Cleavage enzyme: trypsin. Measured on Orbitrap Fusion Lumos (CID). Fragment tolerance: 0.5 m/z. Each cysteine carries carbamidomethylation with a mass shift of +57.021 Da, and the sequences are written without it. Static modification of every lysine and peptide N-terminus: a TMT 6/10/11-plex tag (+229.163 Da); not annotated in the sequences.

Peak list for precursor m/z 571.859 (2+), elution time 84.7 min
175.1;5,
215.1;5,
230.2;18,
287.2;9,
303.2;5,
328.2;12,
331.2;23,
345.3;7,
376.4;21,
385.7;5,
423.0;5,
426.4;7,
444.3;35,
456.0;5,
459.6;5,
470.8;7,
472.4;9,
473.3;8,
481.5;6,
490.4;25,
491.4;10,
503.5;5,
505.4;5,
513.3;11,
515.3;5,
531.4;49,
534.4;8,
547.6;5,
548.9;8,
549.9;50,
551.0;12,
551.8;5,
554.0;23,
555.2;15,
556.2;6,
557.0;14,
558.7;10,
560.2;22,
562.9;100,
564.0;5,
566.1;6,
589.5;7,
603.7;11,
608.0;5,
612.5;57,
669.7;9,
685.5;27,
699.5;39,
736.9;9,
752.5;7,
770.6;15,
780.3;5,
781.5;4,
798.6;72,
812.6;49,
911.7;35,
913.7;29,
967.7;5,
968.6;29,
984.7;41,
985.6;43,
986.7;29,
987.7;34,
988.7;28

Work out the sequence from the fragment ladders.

The precursor sits at m/z 571.859 with charge 2+, so the neutral mass is 1141.703 Da.

y fragments, read from the C-terminus, starting with one water and one proton (19.018):
y1 175.1: +156.1 = R
y3 345.3: +170.2 = a gap consistent with A + V, or G + L/I
y5 515.3: +170.0 = a gap consistent with A + V, or G + L/I
y6 612.5: +97.2 = P
y7 699.5: +87.0 = S
y8 812.6: +113.1 = L/I
Remaining mass between the last y ion and MH+: 330.1 = T with the terminal +229.16

For the b series, read from the N-terminus and start from a proton (1.007):
b1 331.2: +330.2 = T with the terminal +229.16
b2 444.3: +113.1 = L/I
b3 531.4: +87.1 = S
b5 685.5: +154.1 = a gap consistent with G + P
b6 798.6: +113.1 = L/I
b7 911.7: +113.1 = L/I
b8 968.6: +56.9 = G
Taking water and the last b ion from MH+ leaves 156.1 = R

Between the cleavages of b 685.5 and y 515.3, by the precursor mass: 57.1 = G

The match is the peptide TLSPGILGR. Its calculated mass is 1141.702 Da. The ladders do not distinguish L from I.

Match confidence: secure, 99%
Fragment matches: 562.9 [p-H2O^2], 798.6 [b6], 612.5 [y6], 531.4 [b3], 812.6 [y8], 699.5 [y7], 444.3 [b2], 911.7 [b7], 968.6 [b8], 685.5 [b5], 331.2 [b1], 770.6 [a6], 328.2 [y3-NH3], 513.3 [b3-H2O], 426.4 [b2-H2O], 345.3 [y3], 175.1 [y1], 503.5 [a3], 515.3 [y5], 303.2 [a1], 215.1 [y2-NH3]